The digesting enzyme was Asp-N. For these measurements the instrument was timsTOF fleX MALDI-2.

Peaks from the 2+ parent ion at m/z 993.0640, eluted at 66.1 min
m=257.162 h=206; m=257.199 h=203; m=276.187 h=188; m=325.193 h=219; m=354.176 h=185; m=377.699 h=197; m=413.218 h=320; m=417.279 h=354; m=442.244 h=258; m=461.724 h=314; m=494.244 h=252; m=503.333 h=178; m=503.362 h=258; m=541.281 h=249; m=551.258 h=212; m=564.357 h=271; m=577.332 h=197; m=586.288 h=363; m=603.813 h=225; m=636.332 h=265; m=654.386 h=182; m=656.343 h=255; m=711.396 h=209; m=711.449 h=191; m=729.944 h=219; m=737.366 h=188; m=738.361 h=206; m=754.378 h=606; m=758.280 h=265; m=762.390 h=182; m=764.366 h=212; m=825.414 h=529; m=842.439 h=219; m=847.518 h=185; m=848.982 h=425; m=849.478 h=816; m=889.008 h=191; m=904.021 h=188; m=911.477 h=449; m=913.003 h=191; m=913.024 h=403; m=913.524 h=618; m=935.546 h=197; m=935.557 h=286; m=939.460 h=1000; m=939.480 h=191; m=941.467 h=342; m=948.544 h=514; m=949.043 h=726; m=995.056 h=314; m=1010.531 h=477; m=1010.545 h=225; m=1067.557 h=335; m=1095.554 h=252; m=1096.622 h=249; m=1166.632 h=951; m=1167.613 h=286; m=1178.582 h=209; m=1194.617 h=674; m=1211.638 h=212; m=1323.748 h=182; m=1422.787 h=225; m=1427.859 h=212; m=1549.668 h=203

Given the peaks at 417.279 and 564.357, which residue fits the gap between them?
The gap is 147.078, which matches phenylalanine (F), residue mass 147.068.

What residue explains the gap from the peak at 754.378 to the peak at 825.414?
The spacing of 71.036 matches alanine (A), whose residue mass is 71.037.

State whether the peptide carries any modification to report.
No, there is none to report.

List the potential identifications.
1. DAVRGSPAANVGVKVFKKAA (99%)

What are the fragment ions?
[(354.176, "int(PAAN)"), (417.279, "y4"), (442.244, "b4"), (461.724, "b10-NH3^2"), (503.333, "int(KVFK)"), (564.357, "y5"), (586.288, "b6"), (711.396, "b15^2"), (737.366, "b8-NH3"), (754.378, "b8"), (825.414, "b9"), (848.982, "b17^2"), (849.478, "b17^2 isotope"), (904.021, "b18-H2O^2"), (913.024, "b18^2"), (913.524, "b18^2 isotope"), (935.557, "y19^2"), (939.460, "b10"), (948.544, "b19^2"), (949.043, "b19^2 isotope"), (1067.557, "a12"), (1095.554, "b12"), (1166.632, "a13"), (1194.617, "b13")]

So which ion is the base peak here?
m/z 939.460 corresponds to b10, i.e. the first 10 residues (DAVRGSPAAN), charge 1+.

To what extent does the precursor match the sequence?
A theoretical m/z of 993.0682 puts the error at -4.2 ppm.

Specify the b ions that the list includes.
b4, b6, b8, b9, b10, b12, b13, b15, b17, b18 and b19.